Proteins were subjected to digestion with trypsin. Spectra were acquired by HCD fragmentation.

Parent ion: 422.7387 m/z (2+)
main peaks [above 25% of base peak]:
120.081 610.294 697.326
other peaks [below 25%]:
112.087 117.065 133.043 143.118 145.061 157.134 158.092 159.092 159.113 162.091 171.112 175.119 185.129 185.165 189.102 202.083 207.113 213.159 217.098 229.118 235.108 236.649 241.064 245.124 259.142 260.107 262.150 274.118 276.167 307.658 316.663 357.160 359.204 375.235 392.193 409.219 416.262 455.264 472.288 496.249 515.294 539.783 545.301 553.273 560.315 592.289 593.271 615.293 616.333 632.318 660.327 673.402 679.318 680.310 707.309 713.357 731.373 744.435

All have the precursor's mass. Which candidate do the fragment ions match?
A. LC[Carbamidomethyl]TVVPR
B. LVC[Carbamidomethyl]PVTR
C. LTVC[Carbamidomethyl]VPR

Final answer: B, LVC[Carbamidomethyl]PVTR.

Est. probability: 0.99
Peak labels:
mz,ion
112.087,imm R-NH3
133.043,imm C(cam)
158.092,y1-NH3
175.119,y1
185.165,a2
213.159,b2
236.649,y4 2+
259.142,y2-NH3
276.167,y2
307.658,y5-H2O 2+
316.663,y5 2+
357.160,int. VC[Carbamidomethyl]P
375.235,y3
455.264,y4-NH3
472.288,y4
615.293,y5-NH3
632.318,y5